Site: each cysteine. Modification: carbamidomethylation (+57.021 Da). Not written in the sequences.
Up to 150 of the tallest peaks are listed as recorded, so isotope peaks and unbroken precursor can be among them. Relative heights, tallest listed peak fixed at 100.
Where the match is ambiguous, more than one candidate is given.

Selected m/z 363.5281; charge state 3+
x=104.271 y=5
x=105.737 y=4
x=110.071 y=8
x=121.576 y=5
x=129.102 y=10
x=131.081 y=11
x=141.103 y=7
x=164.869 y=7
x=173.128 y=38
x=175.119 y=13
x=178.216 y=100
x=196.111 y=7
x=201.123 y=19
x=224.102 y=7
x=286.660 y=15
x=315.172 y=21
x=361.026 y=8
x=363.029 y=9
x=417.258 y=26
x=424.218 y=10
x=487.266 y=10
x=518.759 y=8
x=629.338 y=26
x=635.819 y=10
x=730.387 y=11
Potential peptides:
1. GTTVTPDK[GG]R (firm, 99%)
PTMs: a diglycine remnant of ubiquitin on K8
Formula: C44H77N15O17
Calculated mass: 1087.5622 Da
Explained intensity: 27%
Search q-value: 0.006
Taxon: Homo sapiens
Peak assignments:
a2	131.081
y1	175.119
y4(2+)	315.172
y2	417.258
y4	629.338
y5	730.387

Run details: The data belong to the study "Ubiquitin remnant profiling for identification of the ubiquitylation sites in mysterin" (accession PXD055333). Sample species: Homo sapiens. Conditions of this sample: strain: HEK293T; material: cells; extract: K-ε-GG ubiquitin remnant peptide enrichment. Cleaved with trypsin. Fragmentation was carried out by HCD, with Orbitrap Fusion Lumos as the instrument.